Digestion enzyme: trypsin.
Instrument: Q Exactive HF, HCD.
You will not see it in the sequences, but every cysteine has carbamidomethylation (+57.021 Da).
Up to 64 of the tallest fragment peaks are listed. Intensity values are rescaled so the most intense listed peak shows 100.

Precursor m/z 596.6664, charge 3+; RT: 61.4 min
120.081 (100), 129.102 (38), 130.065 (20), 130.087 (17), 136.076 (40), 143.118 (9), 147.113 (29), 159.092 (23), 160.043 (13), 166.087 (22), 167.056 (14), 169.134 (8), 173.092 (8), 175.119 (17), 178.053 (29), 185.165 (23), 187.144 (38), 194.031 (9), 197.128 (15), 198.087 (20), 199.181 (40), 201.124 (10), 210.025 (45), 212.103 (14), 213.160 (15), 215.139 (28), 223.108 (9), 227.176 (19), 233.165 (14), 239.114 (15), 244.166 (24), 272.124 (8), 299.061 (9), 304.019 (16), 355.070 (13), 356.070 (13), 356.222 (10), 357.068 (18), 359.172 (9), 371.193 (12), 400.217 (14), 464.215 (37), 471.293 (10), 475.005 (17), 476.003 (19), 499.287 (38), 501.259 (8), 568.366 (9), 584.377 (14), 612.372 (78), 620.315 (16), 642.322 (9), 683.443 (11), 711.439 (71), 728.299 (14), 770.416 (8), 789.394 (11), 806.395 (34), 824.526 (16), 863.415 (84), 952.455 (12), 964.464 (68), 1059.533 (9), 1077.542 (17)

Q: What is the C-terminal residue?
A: Phenylalanine (F).

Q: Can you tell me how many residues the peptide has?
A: Peptide length = 17 residues.

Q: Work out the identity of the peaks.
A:
| m/z | ion |
|---|---|
| 120.081 | immonium F |
| 863.415 | y8 |
| 612.372 | b6 |
| 711.439 | b7 |
| 964.464 | y9 |
| 499.287 | b5 |
| 187.144 | int. LT-CO |
| 464.215 | y5 |
| 806.395 | y7 |
| 215.139 | int. LT |
| 159.092 | immonium W |
| 185.165 | int. VI-CO |
| 166.087 | y1 |
| 1077.542 | y10 |
| 824.526 | b8 |
| 620.315 | y6 |
| 213.160 | int. VI |
| 197.128 | int. LT-H2O |
| 400.217 | b4 |
| 584.377 | a6 |
| 371.193 | int. GDVV |
| 683.443 | a7 |
| 356.222 | b7++ |
| 471.293 | a5 |
| 1059.533 | y10-H2O |
| 223.108 | y2 |
| 501.259 | int. TGWR |
| 272.124 | int. GDV |

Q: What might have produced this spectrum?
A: KGDVVIVLTGWRPGSGF
Est. probability: 99%

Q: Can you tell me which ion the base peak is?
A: Identity of m/z 120.081: immonium F - the immonium ion of phenylalanine.

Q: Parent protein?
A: Pyruvate kinase PKM (PKM, P14618), residues 505 to 521.

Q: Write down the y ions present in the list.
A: y1, y2, y5, y6, y7, y8, y9 and y10.

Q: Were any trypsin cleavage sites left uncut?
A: 1, on the C-terminal side of K1.